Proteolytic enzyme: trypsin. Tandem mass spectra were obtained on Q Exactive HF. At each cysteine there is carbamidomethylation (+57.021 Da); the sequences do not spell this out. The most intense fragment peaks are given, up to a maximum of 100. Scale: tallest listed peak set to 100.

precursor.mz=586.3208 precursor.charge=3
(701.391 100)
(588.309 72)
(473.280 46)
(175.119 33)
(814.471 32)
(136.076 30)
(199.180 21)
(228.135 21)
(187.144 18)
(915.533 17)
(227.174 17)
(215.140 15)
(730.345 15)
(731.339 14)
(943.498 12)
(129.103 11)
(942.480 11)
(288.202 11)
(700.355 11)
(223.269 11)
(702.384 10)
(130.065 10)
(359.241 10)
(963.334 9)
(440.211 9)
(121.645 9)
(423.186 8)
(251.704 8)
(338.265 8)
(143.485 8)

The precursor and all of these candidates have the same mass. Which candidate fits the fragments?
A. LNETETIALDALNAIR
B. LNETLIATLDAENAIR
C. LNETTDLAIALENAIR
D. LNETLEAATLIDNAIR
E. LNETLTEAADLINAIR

LNETLEAATLIDNAIR, listed as D. The number of matched b and y ions is 5 for A, 5 for B, 5 for C, 10 for D and 6 for E.

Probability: 99%
Peak annotations: y1 = 175.119, TL-CO internal = 187.144, LI-CO internal = 199.180, TL internal = 215.140, LI internal = 227.174, b2 = 228.135, y2 = 288.202, y3 = 359.241, b4-H2O = 440.211, y4 = 473.280, y5 = 588.309, b6 = 700.355, y6 = 701.391, y7 = 814.471, y8 = 915.533